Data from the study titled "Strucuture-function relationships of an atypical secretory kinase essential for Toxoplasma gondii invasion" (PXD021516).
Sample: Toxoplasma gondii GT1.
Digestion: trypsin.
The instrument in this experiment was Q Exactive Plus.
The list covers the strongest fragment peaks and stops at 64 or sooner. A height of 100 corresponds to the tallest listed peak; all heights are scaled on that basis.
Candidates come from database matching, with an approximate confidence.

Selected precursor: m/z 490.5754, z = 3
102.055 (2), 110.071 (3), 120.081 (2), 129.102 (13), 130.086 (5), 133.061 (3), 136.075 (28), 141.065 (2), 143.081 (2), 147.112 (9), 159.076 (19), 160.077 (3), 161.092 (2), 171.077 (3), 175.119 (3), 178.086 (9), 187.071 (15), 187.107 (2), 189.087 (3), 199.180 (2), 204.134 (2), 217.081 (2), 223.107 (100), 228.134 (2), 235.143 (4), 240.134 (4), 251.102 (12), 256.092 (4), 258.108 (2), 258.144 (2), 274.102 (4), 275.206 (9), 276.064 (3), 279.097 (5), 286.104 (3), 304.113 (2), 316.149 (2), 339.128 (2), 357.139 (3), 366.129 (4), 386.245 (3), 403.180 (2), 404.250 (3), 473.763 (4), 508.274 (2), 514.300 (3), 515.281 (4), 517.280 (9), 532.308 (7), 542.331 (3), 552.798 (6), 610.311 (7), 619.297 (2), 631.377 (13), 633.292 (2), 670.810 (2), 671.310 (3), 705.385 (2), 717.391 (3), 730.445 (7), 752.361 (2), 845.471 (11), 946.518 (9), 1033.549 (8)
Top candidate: SYDASTDVVQEKK 0.99
Modified residues: none; Molecular formula: C62H100N16O25; Calculated mass: 1468.7046 Da; Error: -0.1 ppm; Matched intensity: 84%; Cleavages seen: 11 of 12; Neutral mass: 1468.704 Da; Order taken from the database: S1-Y2
Marked peaks: 147.112 y1; 275.206 y2; 404.250 y3; 532.308 y4; 631.377 y5; 730.445 y6; 845.471 y7; 946.518 y8; 473.763 y8(2+); 1033.549 y9; 517.280 y9(2+); 552.798 y10(2+); 610.311 y11(2+); 251.102 b2; 366.129 b3; 129.102 y1-18; 130.086 y1-17; 514.300 y4-18; 515.281 y4-17; 258.144 y4-17(2+); 508.274 y9-18(2+); 223.107 a2; 141.065 int AS-18; 159.076 int AS; 161.092 int ST-28; 171.077 int ST-18; 187.071 int DA; 189.087 int ST; 217.081 int TD; 228.134 int VQ; 256.092 int DAS-18; 258.108 int QE; 274.102 int DAS; 279.097 int YD; 286.104 int STD-18; 304.113 int STD; 316.149 int TDV; 403.180 int STDV; 102.055 imm. E; 136.075 imm. Y